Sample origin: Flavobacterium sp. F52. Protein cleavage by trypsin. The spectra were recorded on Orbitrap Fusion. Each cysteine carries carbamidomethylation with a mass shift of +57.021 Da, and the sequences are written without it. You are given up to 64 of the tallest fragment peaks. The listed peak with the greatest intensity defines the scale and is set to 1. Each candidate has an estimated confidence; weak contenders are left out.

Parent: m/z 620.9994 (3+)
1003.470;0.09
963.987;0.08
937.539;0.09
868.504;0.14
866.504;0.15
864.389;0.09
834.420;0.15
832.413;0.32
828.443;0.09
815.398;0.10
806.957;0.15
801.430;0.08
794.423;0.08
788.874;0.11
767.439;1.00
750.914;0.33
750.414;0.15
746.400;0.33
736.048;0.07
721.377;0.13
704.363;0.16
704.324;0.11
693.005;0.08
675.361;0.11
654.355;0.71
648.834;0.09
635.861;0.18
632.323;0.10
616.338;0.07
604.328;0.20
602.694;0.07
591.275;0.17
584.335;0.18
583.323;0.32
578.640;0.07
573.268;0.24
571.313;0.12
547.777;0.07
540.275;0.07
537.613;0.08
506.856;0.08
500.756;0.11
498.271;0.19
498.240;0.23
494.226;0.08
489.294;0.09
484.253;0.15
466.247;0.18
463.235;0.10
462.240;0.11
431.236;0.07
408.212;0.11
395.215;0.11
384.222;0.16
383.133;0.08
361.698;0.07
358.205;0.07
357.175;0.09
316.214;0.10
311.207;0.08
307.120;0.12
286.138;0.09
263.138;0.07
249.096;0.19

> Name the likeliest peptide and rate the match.
M(+15.99)TITQLQYVLAVAEHK
Probability: 0.99
Runners-up: none close

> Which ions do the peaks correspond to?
[(767.44, "y(7)+"), (654.36, "y(6)+"), (583.32, "y(5)+"), (832.41, "b(7)+"), (573.27, "b(5)-H2O+"), (466.25, "y(4)-H2O+"), (635.86, "y(11)++"), (591.28, "b(5)+"), (384.22, "y(7)++"), (704.36, "b(6)+"), (806.96, "y(14)++"), (866.50, "y(8)+"), (484.25, "y(4)+"), (750.41, "y(13)++"), (815.40, "b(7)-NH3+"), (263.14, "int. YV")]

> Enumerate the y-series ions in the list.
y4, y5, y6, y7, y8, y11, y13 and y14.